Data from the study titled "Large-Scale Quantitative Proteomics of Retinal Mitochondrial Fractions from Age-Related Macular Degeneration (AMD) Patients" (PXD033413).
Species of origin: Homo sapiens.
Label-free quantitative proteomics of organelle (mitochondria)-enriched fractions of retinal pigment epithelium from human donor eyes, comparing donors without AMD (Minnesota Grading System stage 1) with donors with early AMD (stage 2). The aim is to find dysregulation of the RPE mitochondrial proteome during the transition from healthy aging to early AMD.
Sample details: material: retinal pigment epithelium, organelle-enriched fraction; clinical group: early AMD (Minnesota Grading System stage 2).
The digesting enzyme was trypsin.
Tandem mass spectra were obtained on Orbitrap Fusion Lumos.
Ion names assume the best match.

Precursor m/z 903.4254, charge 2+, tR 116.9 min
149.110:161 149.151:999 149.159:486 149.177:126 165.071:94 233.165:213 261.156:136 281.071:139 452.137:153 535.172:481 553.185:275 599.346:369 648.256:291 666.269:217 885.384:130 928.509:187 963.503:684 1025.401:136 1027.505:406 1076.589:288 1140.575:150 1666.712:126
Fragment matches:
y8	1027.505
b2	281.071
b4	452.137
b5	553.185
b6	666.269
y8-CH4SO	963.503
y9-CH4SO	1076.589
b5-H2O	535.172
b6-H2O	648.256
Best hit: C[+39.9949]HGNTLLPQFLGM[+15.9949]YR
P(correct): 0.35